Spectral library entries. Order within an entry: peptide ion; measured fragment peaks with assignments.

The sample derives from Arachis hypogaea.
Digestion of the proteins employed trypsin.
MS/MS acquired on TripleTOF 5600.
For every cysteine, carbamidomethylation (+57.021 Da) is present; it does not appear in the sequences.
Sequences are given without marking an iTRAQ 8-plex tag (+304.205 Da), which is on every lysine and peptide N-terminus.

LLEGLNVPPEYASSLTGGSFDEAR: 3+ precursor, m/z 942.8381
136.072 [326]
175.114 [259]
195.109 [166]
201.176 [359]
219.191 [315]
227.099 [272]
246.156 [352] y2+
255.077 [243]
255.089 [343]
257.093 [272]
259.089 [760]
305.211 [300] whole tag
324.151 [572]
362.233 [223]
375.187 [166]
375.205 [173] y3+
384.127 [166]
418.295 [792] b1+
451.304 [176]
451.318 [321]
451.332 [300]
487.215 [279]
510.311 [192]
522.364 [232]
531.377 [272] b2+
531.394 [153]
548.369 [194]
558.260 [318] internal-PPEYA
635.461 [180]
644.371 [146]
660.427 [286] b3+
672.371 [333]
717.454 [273] b4+
772.444 [314]
781.334 [176] y7+
821.453 [185]
830.532 [239] b5+
838.356 [194]
838.374 [562] y8+
838.410 [213]
892.420 [225] y17++
899.512 [379]
900.496 [355]
900.536 [428]
916.609 [178]
939.417 [565] y9+
939.448 [372]
944.576 [631] b6+
944.593 [292]
944.610 [999]
945.549 [163]
1015.675 [225]
1043.611 [417]
1043.644 [747] b7+
1043.674 [851]
1043.709 [183]
1052.498 [172] y10+
1122.583 [146]
1139.554 [219] y11+
1179.701 [162]
1226.579 [185] y12+
1226.623 [226]
1297.654 [212]
2567.535 [187]
Reliability: 0.99

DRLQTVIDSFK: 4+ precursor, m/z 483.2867
103.050 [79]
130.062 [91]
136.071 [70]
143.098 [75]
145.094 [64]
145.105 [59]
147.105 [95]
159.088 [231]
169.130 [71]
175.115 [151]
197.124 [81]
201.179 [404]
203.175 [47]
203.185 [64]
205.190 [72]
207.108 [101]
215.116 [50]
219.191 [236]
221.190 [48]
229.118 [48] internal-ID
305.201 [122]
305.210 [137]
315.174 [50]
376.249 [64]
388.279 [62]
409.235 [67]
418.293 [263]
419.257 [46]
420.237 [130] b1+
447.293 [50]
451.318 [999] y1+
452.334 [62]
459.770 [278] b5++
485.330 [143]
546.368 [51]
556.365 [64]
559.314 [60] b2-NH3+
559.333 [60]
576.332 [50] b2+
576.376 [54]
598.389 [79] y2+
705.397 [51]
706.427 [62]
789.481 [55]
800.460 [59] y4+
817.494 [166] b4+
874.505 [160]
890.538 [267]
900.513 [117] b5-H2O+
901.526 [58]
918.576 [64]
919.531 [66]
945.595 [48]
973.583 [82]
989.613 [203] a6+
989.629 [64]
999.589 [74] b6-H2O+
1017.608 [420] b6+
1017.622 [91]
1130.687 [132] b7+
1245.717 [594] b8+
1314.733 [99] b9-H2O+
1332.777 [102]
1333.756 [51]
Reliability: 0.99